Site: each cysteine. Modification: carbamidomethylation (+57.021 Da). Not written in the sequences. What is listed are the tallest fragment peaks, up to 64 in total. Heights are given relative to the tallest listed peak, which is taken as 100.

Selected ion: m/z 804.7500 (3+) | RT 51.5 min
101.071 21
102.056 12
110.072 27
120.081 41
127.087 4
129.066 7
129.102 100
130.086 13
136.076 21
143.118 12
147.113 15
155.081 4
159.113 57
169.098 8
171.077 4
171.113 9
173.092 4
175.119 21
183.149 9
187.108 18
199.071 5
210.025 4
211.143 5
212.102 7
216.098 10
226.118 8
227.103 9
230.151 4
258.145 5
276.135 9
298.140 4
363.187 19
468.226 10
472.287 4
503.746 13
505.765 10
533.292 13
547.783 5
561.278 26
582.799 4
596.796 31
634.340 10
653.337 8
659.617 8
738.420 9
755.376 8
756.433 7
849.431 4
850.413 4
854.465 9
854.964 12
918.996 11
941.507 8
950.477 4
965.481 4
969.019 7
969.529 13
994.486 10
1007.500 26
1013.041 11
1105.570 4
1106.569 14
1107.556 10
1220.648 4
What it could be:
#1 SVFQGHVTHQALVGTNTTGISEK picked at isotope +1, very likely
Modified residues: none
Formula: C104H167N31O35
Calculated mass: 2410.2241 Da
Matched intensity: 64%
Bond coverage: 12 of 22
Order not fixed by the main ion series: S1-V2, F3-V7, T8-Q10, N16-T17, G19-I20, S21-E22
Peak annotations: 101.071 = immonium Q, 102.056 = immonium E, 110.072 = immonium H, 120.081 = immonium F, 129.102 = y1-H2O, 130.086 = y1-NH3, 143.118 = int(GI-CO), 147.113 = y1, 159.113 = a2, 169.098 = b2-H2O, 171.113 = int(GI), 173.092 = y3-H2O++, 187.108 = b2, 216.098 = int(TN), 258.145 = y2-H2O, 276.135 = int(FQ), 363.187 = y3, 533.292 = y5, 561.278 = b10++, 596.796 = b11++, 634.340 = y6, 653.337 = b12++, 755.376 = b7, 849.431 = y8, 950.477 = y9, 1007.500 = y10, 1106.569 = y11

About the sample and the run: Organism of origin: Homo sapiens. Sample details: material: peripheral blood mononuclear cells; treatment: inflammatory stimulation plus dexamethasone; extract: cytoplasmic proteins. The peptides result from digestion with trypsin. Tandem mass spectra were obtained by HCD.